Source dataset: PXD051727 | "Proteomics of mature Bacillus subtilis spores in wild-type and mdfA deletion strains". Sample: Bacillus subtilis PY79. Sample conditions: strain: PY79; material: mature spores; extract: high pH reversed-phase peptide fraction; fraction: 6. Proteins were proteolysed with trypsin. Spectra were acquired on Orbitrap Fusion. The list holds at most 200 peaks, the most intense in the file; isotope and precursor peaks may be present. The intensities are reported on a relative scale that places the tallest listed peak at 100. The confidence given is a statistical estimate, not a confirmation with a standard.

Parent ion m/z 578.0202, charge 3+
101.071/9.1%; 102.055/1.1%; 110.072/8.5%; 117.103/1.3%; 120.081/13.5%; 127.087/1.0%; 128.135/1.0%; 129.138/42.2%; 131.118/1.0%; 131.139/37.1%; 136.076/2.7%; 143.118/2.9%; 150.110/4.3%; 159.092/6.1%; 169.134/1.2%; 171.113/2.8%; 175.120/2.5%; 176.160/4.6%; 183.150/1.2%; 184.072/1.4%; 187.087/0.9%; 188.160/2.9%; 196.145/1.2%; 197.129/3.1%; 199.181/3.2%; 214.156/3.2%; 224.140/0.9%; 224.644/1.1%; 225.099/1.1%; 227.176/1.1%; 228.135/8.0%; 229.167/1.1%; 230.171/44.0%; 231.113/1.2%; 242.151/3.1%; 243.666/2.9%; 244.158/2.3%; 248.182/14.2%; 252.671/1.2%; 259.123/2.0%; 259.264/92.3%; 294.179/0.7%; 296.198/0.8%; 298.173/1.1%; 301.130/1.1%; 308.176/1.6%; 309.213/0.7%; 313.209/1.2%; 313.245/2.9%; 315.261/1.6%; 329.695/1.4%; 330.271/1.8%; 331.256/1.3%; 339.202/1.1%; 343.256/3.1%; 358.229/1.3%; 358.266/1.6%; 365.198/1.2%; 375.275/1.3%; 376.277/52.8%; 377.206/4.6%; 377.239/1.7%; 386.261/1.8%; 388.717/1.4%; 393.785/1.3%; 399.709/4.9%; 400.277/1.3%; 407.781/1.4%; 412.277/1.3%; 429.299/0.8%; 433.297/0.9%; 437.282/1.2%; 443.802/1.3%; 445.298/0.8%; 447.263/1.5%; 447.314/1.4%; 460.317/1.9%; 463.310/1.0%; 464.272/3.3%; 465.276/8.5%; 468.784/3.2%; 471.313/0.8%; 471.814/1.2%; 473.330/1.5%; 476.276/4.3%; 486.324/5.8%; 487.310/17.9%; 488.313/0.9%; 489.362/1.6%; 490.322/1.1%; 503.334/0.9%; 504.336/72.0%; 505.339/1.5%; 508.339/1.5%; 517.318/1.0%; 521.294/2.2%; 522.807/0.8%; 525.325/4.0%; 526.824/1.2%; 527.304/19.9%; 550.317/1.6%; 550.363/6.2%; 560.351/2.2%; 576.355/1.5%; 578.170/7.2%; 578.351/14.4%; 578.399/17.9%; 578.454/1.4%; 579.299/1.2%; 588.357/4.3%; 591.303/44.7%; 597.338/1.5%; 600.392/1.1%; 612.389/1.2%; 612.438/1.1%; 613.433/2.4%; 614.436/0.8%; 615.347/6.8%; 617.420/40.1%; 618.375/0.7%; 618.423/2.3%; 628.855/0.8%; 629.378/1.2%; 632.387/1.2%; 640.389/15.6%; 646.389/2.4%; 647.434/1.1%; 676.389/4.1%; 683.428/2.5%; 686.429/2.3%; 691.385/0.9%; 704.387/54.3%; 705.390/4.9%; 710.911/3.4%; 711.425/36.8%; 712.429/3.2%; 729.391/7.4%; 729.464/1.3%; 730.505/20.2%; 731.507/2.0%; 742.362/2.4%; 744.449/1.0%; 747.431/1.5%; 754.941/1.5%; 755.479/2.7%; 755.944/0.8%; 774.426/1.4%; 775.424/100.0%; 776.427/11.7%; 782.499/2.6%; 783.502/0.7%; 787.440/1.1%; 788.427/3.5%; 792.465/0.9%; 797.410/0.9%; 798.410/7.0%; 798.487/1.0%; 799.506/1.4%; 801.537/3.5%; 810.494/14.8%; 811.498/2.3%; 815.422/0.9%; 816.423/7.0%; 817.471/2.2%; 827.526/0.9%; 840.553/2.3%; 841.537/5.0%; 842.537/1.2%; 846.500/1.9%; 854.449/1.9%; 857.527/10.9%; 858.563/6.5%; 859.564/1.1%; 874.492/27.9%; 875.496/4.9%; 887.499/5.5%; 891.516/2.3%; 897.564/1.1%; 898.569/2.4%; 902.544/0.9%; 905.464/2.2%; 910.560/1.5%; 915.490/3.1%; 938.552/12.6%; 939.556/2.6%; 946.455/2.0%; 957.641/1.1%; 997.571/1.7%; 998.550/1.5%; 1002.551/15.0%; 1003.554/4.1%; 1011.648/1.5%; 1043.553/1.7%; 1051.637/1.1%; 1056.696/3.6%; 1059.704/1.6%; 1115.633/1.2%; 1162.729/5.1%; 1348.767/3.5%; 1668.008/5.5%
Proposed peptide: [TMT6plex]-M[Oxidation]VDIAVQLIQK[TMT6plex]
Confidence: 99%
Other possibilities: none in contention
PTMs: a TMT 6/10/11-plex tag on the N-terminus, oxidation on M1 and a TMT 6/10/11-plex tag on K11
Chemical formula: C72[13C]8H140N16[15N]2O21S
Theoretical neutral mass: 1731.0370 Da
Precursor mass error: +1.0 ppm
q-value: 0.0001
Taxon: Bacillus subtilis
Precursor neutral mass: 1731.039 Da
Fragment assignments: b5 (775.424), y2 (504.336), b4 (704.387), y1 (376.277), b3 (591.303), intact tag (230.171), reporter ion (129.138), y3 (617.420), reporter ion (131.139), b5-CH4SO (711.425), b6 (874.492), y4 (730.505), b3-CH4SO (527.304), y2-NH3 (487.310), b4-CH4SO (640.389), b7 (1002.551), b6-CH4SO (810.494), b7-CH4SO (938.552), b5 isotope (776.427), imm. Q (101.071), internal VQ (228.135), y5 (858.563), y2-H2O (486.324), y5-NH3 (841.537), b6 isotope (875.496), b4 isotope (705.390), b1 (377.206), b2 (476.276), b7 isotope (1003.554), a4 (676.389), internal QL-CO (214.156), internal LI-CO (199.181), b5-CH4SO isotope (712.429), internal QL (242.151), internal AV-CO (143.118), internal AV (171.113), b7-CH4SO isotope (939.556), b6-CH4SO isotope (811.498), y2-NH3 2+ (244.158), y3 isotope (618.423), y4 isotope (731.507), a6 (846.500), y1-H2O (358.266), y2 isotope (505.339), y7-NH3 (1011.648), a5 (747.431), b2-CH4SO (412.277), y5-NH3 isotope (842.537), y2 2+ (252.671), b8 (1115.633), y3-NH3 (600.392), b8-CH4SO (1051.637), y6 (957.641), internal LI (227.176), y5 isotope (859.564), reporter ion (128.135), y2-NH3 isotope (488.313), y3 2+ (309.213)